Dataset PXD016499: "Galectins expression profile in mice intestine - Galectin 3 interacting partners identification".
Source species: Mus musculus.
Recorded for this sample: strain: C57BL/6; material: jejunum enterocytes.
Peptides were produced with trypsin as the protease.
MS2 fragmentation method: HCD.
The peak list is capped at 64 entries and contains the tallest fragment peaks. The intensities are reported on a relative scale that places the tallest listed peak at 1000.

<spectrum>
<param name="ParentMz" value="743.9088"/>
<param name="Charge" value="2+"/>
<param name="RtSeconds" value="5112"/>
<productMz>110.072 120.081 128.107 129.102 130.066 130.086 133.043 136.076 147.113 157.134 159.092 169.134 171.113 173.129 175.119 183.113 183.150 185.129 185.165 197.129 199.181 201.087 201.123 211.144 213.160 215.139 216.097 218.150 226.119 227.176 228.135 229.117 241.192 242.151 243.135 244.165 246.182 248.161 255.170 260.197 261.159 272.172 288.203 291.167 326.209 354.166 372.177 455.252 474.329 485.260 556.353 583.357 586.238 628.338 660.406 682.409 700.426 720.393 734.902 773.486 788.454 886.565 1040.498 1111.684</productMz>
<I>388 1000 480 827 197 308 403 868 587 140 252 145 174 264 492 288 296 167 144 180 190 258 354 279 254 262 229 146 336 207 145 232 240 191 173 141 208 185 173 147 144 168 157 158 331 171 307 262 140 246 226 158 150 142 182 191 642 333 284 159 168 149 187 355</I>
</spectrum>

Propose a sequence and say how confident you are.
QSC(cam)PQLLWLLTK - 0.99

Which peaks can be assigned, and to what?
y1 at 147.11 | y2 at 248.16 | y4 at 474.33 | y5 at 660.41 | y6 at 773.49 | y7 at 886.57 | y9 at 1111.68 | y9(2+) at 556.35 | b2 at 216.10 | y1-H2O at 129.10 | y1-NH3 at 130.09 | parent-H2O(2+) at 734.90 | immonium C(cam) at 133.04 | immonium W at 159.09